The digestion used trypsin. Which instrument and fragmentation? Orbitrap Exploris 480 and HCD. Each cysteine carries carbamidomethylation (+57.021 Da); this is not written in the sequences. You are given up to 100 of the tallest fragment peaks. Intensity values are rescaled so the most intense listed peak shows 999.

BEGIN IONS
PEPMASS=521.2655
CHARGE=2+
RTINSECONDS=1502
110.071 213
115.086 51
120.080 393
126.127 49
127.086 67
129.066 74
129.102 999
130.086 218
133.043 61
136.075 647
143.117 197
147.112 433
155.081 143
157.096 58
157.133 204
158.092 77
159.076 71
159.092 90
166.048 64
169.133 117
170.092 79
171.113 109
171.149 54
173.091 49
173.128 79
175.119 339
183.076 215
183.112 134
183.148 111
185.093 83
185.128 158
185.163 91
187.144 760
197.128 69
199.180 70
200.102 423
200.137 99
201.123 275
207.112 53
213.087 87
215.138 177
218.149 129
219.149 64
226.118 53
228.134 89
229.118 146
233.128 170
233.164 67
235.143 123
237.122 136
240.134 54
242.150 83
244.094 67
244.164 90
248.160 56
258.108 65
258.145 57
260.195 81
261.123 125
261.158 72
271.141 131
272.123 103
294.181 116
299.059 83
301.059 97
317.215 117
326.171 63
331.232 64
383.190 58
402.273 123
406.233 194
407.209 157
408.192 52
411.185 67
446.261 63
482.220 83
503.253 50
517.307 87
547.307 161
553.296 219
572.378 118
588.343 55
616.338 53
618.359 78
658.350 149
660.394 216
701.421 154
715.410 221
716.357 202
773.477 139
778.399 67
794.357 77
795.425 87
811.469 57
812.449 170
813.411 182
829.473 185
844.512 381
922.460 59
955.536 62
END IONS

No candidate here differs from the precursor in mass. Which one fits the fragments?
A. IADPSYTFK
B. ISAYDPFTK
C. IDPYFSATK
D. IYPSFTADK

IDPYFSATK, labeled C. Matched b and y ions by option: 3 for A, 4 for B, 8 for C and 2 for D.

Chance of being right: 99%
Assigned peaks: y1 (147.11) | y2 (248.16) | y5 (553.30) | y6 (716.36) | y7 (813.41) | y7^2 (407.21) | b2 (229.12) | b3 (326.17) | y1-H2O (129.10) | y1-NH3 (130.09) | a2 (201.12) | internal PYF (408.19) | Imm-F (120.08) | Imm-Y (136.08)